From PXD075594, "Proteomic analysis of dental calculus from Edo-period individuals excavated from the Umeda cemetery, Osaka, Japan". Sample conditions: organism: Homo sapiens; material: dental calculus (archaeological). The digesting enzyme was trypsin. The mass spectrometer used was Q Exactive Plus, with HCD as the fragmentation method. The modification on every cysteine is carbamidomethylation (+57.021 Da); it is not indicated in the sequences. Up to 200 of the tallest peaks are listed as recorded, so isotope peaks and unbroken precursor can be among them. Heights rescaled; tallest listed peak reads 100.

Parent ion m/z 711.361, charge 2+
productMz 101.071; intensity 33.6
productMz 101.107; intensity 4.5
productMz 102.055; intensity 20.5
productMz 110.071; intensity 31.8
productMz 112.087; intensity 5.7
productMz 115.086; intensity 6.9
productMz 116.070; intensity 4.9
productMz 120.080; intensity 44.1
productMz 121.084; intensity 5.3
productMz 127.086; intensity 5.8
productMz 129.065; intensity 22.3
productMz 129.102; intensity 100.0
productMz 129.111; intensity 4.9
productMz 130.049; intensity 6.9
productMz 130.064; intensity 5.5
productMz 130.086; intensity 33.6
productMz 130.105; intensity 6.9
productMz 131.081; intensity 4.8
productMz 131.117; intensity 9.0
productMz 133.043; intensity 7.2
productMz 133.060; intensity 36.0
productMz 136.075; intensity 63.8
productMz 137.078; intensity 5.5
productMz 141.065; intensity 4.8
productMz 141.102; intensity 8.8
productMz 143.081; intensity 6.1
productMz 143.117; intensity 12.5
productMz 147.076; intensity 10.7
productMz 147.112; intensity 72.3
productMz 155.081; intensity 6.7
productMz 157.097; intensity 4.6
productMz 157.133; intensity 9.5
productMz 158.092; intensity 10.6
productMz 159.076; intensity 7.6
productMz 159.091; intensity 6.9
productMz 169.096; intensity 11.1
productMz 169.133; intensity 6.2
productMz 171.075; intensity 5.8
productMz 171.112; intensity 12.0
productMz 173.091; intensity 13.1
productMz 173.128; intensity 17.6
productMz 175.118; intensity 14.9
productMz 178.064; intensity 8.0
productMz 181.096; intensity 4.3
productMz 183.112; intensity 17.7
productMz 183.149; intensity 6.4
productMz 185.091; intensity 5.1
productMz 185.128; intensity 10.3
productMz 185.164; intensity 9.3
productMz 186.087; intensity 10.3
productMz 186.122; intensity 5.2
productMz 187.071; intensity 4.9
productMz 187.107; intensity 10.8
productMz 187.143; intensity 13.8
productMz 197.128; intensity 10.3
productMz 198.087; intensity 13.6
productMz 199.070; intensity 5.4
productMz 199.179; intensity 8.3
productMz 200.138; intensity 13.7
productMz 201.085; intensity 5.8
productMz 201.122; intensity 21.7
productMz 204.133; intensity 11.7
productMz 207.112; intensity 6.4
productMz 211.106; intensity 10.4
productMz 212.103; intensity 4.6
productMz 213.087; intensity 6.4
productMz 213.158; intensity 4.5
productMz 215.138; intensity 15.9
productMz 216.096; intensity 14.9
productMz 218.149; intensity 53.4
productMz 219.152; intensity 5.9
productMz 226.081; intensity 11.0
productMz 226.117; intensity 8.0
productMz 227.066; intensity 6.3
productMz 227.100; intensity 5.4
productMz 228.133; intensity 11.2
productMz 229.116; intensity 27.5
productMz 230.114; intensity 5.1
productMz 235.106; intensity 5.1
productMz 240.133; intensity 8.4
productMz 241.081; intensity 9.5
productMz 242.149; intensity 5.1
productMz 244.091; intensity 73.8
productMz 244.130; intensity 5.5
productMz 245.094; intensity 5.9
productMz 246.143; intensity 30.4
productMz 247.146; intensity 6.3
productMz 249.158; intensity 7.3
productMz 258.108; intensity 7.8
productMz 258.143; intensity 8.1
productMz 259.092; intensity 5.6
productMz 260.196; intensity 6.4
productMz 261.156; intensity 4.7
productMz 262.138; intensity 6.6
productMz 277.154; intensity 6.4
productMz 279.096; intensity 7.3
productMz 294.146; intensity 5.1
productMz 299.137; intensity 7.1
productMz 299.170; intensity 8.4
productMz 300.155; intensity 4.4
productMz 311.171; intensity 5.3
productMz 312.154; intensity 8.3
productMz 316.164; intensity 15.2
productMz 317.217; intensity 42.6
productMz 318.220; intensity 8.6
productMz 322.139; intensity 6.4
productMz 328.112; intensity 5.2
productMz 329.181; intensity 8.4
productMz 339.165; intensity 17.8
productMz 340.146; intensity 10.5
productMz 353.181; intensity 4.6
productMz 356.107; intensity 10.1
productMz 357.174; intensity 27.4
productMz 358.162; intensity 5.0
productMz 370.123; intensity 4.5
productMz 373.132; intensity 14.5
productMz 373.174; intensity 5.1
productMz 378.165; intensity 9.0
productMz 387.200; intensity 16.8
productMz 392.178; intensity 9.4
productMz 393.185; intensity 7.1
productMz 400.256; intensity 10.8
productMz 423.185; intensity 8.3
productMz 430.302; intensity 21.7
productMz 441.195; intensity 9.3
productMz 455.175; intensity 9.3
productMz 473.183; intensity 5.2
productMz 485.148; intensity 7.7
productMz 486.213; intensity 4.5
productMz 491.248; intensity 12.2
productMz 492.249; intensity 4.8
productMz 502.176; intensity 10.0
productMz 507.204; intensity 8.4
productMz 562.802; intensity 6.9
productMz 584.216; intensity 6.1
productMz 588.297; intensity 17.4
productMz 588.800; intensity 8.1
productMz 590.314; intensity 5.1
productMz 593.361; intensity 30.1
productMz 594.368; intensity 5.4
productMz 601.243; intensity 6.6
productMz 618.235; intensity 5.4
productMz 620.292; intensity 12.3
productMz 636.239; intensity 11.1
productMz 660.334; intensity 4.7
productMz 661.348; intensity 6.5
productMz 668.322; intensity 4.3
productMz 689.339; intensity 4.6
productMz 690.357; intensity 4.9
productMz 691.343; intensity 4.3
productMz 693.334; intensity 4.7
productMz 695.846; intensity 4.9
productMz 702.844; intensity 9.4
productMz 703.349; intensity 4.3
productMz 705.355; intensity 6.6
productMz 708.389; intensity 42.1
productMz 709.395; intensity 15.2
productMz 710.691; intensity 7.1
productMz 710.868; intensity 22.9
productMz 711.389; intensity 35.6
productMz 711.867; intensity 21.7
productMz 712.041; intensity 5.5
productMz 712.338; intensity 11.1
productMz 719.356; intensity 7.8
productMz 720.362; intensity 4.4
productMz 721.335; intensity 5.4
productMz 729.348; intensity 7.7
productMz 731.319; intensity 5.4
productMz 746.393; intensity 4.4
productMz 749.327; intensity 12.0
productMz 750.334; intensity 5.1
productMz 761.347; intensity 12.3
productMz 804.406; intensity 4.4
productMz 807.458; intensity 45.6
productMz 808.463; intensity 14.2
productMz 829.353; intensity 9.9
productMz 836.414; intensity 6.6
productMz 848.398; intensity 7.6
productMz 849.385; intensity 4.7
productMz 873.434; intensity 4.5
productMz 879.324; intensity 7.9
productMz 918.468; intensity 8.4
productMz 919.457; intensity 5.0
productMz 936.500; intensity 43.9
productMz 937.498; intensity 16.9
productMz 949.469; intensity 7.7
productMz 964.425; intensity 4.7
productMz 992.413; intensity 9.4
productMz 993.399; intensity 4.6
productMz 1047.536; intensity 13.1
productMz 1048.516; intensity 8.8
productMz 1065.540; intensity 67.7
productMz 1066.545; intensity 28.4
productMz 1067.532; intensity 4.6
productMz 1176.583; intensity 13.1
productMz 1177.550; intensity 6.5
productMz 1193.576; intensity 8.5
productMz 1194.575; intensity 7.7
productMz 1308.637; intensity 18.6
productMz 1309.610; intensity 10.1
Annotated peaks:
m/z 101.071: imm. Q
m/z 101.107: imm. K
m/z 102.055: imm. E
m/z 129.102: y1-H2O
m/z 130.086: y1-NH3
m/z 136.075: imm. Y
m/z 137.078: imm. Y M+1
m/z 143.117: int. VA-CO
m/z 147.112: y1
m/z 171.112: int. VA
m/z 185.164: int. IV-CO
m/z 200.138: y2-H2O
m/z 201.122: a2
m/z 211.106: b2-H2O
m/z 213.158: int. IV
m/z 216.096: int. DQ-CO
m/z 218.149: y2
m/z 219.152: y2 M+1
m/z 229.116: b2
m/z 230.114: int. QE-CO
m/z 241.081: int. EQ[+0.9840]-H2O
m/z 244.091: int. DQ
m/z 245.094: int. DQ M+1
m/z 249.158: int. YI-CO
m/z 258.108: int. QE
m/z 259.092: int. EQ[+0.9840]
m/z 277.154: int. YI
m/z 279.096: int. DY
m/z 317.217: y3
m/z 318.220: y3 M+1
m/z 329.181: a3
m/z 339.165: b3-H2O
m/z 340.146: b3-NH3
m/z 357.174: b3
m/z 373.132: int. DQE
m/z 378.165: int. VDY
m/z 392.178: int. DYI
m/z 430.302: y4
m/z 473.183: int. EQ[+0.9840]VD
m/z 486.213: b4
m/z 491.248: int. VDYI
m/z 492.249: int. VDYI M+1
m/z 502.176: int. DQEQ[+0.9840]
m/z 507.204: int. Q[+0.9840]VDY
m/z 588.297: y10-H2O²⁺
m/z 588.800: y10-H2O²⁺ M+1
m/z 593.361: y5
m/z 594.368: y5 M+1
m/z 702.844: precursor-NH3²⁺
m/z 703.349: precursor-NH3²⁺ M+1
m/z 708.389: y6
m/z 709.395: y6 M+1
m/z 807.458: y7
m/z 808.463: y7 M+1
m/z 829.353: b7
m/z 936.500: y8
m/z 937.498: y8 M+1
m/z 964.425: a8
m/z 992.413: b8
m/z 1047.536: y9-H2O
m/z 1048.516: y9-NH3
m/z 1065.540: y9
m/z 1066.545: y9 M+1
m/z 1176.583: y10-NH3
m/z 1308.637: y11
Interpretation: LDQEQ[+0.9840]VDYIVAK - almost certain, 99%
PTMs: deamidation on Q5
Elemental formula: C63H100N14O23
Precursor neutral mass: 1420.707 Da